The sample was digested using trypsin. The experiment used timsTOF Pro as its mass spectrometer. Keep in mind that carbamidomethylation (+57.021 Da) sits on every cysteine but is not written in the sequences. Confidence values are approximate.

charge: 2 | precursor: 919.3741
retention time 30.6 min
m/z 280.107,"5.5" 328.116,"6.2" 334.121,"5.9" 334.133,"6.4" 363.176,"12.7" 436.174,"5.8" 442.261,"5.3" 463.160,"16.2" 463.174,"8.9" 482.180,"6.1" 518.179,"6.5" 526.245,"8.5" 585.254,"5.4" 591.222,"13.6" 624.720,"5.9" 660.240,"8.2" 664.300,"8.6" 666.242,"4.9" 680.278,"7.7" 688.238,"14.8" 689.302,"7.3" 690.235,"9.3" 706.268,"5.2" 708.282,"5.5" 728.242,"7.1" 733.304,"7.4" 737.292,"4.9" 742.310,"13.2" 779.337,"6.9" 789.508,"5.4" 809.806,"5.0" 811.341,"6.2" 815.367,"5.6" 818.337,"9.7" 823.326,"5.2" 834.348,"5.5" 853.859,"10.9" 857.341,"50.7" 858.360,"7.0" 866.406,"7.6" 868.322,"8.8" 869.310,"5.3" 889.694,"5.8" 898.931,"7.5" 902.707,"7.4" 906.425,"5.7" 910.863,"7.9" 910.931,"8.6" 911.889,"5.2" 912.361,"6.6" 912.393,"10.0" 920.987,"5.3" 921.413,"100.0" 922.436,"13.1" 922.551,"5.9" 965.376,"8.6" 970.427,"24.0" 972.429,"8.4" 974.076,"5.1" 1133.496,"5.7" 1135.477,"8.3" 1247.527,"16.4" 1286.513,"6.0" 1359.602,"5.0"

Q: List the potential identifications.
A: MAMEQNYIDSEYESK 99%

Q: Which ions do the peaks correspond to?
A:
  857.341 y7
  970.427 y8
  1247.527 y10
  463.160 b4
  688.238 b6-NH3
  591.222 b5
  742.310 y6
  853.859 y14++
  818.337 y13++
  868.322 b7
  526.245 y4
  910.863 parent-NH3++
  334.121 b3
  1133.496 y9

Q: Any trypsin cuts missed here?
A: None.

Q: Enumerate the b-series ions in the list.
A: b3, b4, b5 and b7.

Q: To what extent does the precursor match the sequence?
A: -11.4 ppm, based on a calculated m/z of 919.3846.